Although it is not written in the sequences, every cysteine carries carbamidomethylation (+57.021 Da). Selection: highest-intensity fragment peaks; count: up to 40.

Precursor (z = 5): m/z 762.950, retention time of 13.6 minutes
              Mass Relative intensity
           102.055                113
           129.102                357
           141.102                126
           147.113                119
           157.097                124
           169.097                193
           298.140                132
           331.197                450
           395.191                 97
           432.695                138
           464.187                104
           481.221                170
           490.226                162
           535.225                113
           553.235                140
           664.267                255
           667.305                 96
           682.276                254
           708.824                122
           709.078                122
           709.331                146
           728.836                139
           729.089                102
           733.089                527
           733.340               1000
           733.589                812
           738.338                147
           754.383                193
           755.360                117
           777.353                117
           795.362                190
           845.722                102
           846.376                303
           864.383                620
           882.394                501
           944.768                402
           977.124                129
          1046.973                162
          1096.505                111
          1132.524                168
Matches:
1) EQSHAEISPPAESGQAVEECKEEGEEKQEKEPSK (probable)
Mods: only the fixed ones; Monoisotopic mass: 3809.7174 Da; Matched intensity: 57%; Backbone bonds with an ion: 10 of 33; Taxon: Homo sapiens; Observed mass: 3809.714 Da
Annotated peaks: 102.055 a1; 129.102 y1-18; 141.102 internal-PA-28; 147.113 y1; 157.097 y3-18(2+); 169.097 internal-PA; 298.140 internal-PAE; 331.197 y3; 395.191 internal-PPAE; 432.695 b8-18(2+); 464.187 b4-18; 481.221 b9-18(2+); 490.226 b9(2+); 535.225 b5-18; 553.235 b5; 664.267 b6-18; 682.276 b6; 777.353 b7-18; 795.362 b7; 845.722 y22(3+); 864.383 b8-18; 882.394 b8; 944.768 y25(3+); 977.124 y26(3+); 1046.973 y17(2+); 1096.505 y18(2+)

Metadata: Sample from Homo sapiens. Recorded for this sample: run type: fraction series; material: post-mortem brain tissue; clinical group: dementia; fraction: ERLIC fraction 12. The proteins underwent trypsin digestion. Peptide fragmentation: HCD.